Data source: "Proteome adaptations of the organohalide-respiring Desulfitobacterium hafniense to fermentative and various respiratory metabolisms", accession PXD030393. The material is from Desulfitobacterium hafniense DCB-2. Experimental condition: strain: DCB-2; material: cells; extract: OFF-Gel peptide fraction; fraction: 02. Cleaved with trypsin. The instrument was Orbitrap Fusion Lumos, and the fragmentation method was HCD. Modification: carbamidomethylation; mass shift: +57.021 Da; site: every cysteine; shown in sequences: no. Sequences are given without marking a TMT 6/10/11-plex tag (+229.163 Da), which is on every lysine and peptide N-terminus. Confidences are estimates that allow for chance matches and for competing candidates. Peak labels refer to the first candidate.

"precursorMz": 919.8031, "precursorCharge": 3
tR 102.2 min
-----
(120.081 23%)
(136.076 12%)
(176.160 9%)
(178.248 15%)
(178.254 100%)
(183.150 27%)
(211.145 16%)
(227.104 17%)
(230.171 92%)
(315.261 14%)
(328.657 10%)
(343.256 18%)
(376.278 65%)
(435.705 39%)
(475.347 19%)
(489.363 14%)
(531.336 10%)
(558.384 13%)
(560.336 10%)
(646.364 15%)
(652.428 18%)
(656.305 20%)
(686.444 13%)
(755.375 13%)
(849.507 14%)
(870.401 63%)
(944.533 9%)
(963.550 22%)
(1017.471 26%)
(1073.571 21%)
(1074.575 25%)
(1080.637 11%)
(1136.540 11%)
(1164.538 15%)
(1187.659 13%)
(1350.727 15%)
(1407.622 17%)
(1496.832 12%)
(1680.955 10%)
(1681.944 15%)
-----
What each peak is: [(376.278, "y1"), (475.347, "y2"), (656.305, "b3"), (328.657, "b3++"), (755.375, "b4"), (870.401, "b5"), (435.705, "b5++"), (1017.471, "b6"), (1164.538, "b7"), (1407.622, "b10"), (558.384, "y3-CH4SO"), (686.444, "y4-CH4SO"), (849.507, "y5-CH4SO"), (963.550, "y6-CH4SO"), (1136.540, "a7"), (120.081, "immonium F"), (136.076, "immonium Y"), (230.171, "whole tag")]
Candidate peptides:
1. HCEVDFFGGEPLLNYQM[+15.9949]VK | 0.90
PTMs: oxidation on M17; Molecular formula: C119[13C]8H191N27[15N]2O35S2; Mass error: +6.0 ppm; Intensity explained: 54%; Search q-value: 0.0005; Protein match: Radical SAM domain protein (Dhaf_4919, B8G0H7); Position in protein: 163-181; Species: Desulfitobacterium hafniense; Residues the ladder does not order: H1-E3, G8-E10, P11-M17